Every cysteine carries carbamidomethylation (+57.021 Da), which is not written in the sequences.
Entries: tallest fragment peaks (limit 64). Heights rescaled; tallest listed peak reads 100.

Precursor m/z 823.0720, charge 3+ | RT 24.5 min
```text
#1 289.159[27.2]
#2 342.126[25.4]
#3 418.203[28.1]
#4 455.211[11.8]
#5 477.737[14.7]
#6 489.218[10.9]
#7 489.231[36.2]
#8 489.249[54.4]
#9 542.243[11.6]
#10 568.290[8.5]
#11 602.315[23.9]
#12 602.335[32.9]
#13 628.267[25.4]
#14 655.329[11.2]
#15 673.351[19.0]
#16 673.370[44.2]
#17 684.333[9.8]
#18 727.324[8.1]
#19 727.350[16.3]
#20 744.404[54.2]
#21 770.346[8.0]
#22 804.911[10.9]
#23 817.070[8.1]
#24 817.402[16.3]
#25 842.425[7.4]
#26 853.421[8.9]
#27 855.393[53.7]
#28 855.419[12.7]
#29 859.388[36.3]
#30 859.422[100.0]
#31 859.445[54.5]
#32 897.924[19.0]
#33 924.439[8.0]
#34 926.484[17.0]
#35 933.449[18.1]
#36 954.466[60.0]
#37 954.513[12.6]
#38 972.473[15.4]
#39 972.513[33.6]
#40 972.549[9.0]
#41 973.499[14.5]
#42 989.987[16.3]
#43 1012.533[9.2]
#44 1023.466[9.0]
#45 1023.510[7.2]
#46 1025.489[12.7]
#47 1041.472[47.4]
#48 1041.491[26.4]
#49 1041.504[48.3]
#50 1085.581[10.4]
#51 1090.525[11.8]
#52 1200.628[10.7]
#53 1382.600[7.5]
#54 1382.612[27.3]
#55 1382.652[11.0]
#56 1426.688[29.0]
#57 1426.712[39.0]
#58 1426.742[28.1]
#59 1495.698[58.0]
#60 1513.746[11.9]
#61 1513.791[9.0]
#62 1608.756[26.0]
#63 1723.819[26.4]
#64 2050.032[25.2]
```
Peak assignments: [(289.159, "y2"), (418.203, "y3"), (489.249, "y4"), (602.335, "y5"), (673.370, "y6"), (744.404, "y7"), (859.422, "y8"), (972.513, "y9"), (1085.581, "y10"), (1200.628, "y11"), (1426.712, "y13"), (1513.746, "y14"), (628.267, "b6"), (727.324, "b7"), (855.393, "b8"), (954.466, "b9"), (477.737, "b9^2+"), (1041.491, "b10"), (1382.612, "b13"), (1495.698, "b14"), (1608.756, "b15"), (804.911, "b15^2+"), (1723.819, "b16"), (897.924, "b17^2+"), (933.449, "b18^2+"), (989.987, "b19^2+"), (2050.032, "b20"), (1025.489, "b20^2+"), (655.329, "y6-H2O"), (727.350, "y7-NH3"), (842.425, "y8-NH3"), (954.513, "y9-H2O"), (1023.466, "b10-H2O"), (853.421, "b16-H2O^2+"), (924.439, "b18-H2O^2+"), (817.070, "precursor-H2O^3+"), (817.402, "precursor-NH3^3+"), (342.126, "int(PED)"), (455.211, "int(PEDL)"), (568.290, "int(PEDLI)")]
Call: RPSGDDVQVSPEDLIDAALAENR - 99%
Chemical formula: C102H167N31O40; Monoisotopic mass: 2466.1987 Da; Explained intensity: 68%; Bonds covered: 15 of 22; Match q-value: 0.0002; Residues the ladder does not order: R1-D6, P11-E12, N22-R23

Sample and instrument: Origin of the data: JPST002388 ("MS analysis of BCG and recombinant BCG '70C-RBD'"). Recorded for this sample: organism: Mycobacterium bovis BCG; medium: Sauton medium; extract: SDS-PAGE gel band, in-gel trypsin digest. enzyme=trypsin. Spectra from TripleTOF 5600.